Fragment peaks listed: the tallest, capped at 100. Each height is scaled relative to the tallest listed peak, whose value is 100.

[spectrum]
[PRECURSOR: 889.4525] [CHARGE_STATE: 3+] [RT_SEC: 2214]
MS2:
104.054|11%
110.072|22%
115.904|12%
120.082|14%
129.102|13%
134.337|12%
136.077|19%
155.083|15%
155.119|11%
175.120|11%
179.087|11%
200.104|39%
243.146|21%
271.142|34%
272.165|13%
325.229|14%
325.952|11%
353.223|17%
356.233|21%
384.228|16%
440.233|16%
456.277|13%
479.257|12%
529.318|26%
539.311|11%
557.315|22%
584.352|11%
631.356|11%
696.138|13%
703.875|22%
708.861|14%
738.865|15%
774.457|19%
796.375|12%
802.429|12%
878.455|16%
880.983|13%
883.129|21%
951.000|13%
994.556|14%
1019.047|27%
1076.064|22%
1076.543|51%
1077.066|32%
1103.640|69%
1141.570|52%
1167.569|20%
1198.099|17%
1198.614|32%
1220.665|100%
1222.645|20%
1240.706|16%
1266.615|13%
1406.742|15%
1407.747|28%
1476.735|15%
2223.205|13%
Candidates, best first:
* AGAALMDMEFLQFHPTAIHLAGAPR selected as M+1, 0.45
* AGAALMDMEFLQ[Deamidated]FHPTAIHLAGAPR, 0.40
* anything else, 0.15
From protein: L-aspartate oxidase (DEACI_0555, A0A8S0WVX0)
Observed mass: 2665.336 Da (M+1 peak)
Fragment annotation (first sequence): 175.120: y1+, 584.352: y6+, 1103.640: y11+, 1240.706: y12+, 1076.064: y19++, 1141.570: y20++, 1198.099: y21++, 200.104: b3+, 271.142: b4+, 384.228: b5+, 243.146: a4+, 356.233: a5+, 883.129: precursor-H2O+++, 104.054: immonium M, 110.072: immonium H, 120.082: immonium F

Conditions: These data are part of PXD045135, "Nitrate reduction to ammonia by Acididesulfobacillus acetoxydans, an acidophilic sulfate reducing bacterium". The biological material was derived from Acididesulfobacillus acetoxydans. Conditions of this sample: strain: DSM 29876; material: cells; medium: anoxic basal medium with glycerol and yeast extract; time: mid-exponential phase; treatment: nitrate as electron acceptor (20 mM nitrate). The proteins underwent trypsin digestion. The fragmentation method was HCD, and the measurements were made on Orbitrap Exploris 480.